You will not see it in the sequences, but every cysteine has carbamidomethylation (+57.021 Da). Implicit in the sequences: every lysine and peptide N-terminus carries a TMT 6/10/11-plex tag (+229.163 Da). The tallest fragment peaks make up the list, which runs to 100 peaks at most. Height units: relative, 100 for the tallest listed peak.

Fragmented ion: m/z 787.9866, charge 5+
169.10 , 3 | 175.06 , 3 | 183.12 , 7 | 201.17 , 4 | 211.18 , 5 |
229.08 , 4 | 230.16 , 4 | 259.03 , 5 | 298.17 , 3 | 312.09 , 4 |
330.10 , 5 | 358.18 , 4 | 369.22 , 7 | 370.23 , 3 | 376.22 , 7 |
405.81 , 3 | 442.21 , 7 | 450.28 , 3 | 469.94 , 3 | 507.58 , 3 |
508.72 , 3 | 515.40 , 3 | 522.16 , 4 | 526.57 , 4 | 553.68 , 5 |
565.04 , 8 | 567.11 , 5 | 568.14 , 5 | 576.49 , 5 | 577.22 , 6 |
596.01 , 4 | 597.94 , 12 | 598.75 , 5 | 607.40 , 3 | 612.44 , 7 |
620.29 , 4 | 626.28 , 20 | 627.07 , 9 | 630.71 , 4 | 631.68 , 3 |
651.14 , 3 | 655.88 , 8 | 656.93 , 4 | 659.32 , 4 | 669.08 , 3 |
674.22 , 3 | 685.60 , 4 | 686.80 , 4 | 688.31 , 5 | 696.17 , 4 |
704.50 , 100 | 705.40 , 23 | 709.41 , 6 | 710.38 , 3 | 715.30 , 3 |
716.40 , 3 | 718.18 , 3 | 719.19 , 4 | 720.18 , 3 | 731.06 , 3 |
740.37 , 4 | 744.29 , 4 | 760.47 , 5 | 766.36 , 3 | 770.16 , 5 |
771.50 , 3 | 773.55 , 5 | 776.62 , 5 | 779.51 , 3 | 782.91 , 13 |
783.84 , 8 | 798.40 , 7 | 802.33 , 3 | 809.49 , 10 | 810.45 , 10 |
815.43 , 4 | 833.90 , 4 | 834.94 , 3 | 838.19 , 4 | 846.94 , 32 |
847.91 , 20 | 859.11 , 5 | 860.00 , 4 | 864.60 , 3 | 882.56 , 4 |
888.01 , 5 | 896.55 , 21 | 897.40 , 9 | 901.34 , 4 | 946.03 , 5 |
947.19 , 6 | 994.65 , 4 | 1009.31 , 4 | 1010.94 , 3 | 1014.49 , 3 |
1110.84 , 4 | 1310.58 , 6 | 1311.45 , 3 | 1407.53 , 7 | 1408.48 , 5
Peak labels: y1 +R 175.06 | y2 +H 312.09 | y3 +G 369.22 | y8 901.34 | y9 +L 1014.49 | y12 +PQA 1310.58 | y12²⁺ 655.88 | y13²⁺ +P 704.50 | y15²⁺ +PL 809.49 | y16²⁺ +V 859.11 | b2 +ER 515.40 | b11²⁺ 782.91 | b12²⁺ +Q 846.94 | b13²⁺ +V 896.55 | b5-H3PO4 810.45 | b5-H3PO4²⁺ 405.81 | b8²⁺ or b9-H3PO4²⁺ 626.28 | y12 M+1 1311.45
Match: ERPES[Phospho]PM[Oxidation]VPSEQVVEEAVPLPPQALTTSQDGHR
Reliability: 0.99
Modified residues: phosphorylation on S5 and oxidation on M7
Bonds covered: 13 of 32
From protein: FK506-binding protein 15 (FKBP15, Q5T1M5)
Protein positions: 975-1007
Protein's organism: Homo sapiens
Measured neutral mass: 3934.897 Da
Order not shown by the fragments: E1-R2, P3-E11, V14-A17, P19-L20, P22-A24, T26-D30

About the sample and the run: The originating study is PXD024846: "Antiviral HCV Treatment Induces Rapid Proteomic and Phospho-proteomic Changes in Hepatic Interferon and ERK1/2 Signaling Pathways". Species: Homo sapiens. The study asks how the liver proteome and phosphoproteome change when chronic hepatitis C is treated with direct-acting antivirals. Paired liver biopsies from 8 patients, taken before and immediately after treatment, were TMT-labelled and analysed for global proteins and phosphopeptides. Sample details: material: liver biopsy; clinical group: chronic hepatitis C virus infection; treatment: before and after direct-acting antiviral therapy mixed in TMT plex. What were the spectra measured on? Orbitrap Fusion. Low-resolution MS/MS; allow 0.5 m/z on fragment masses.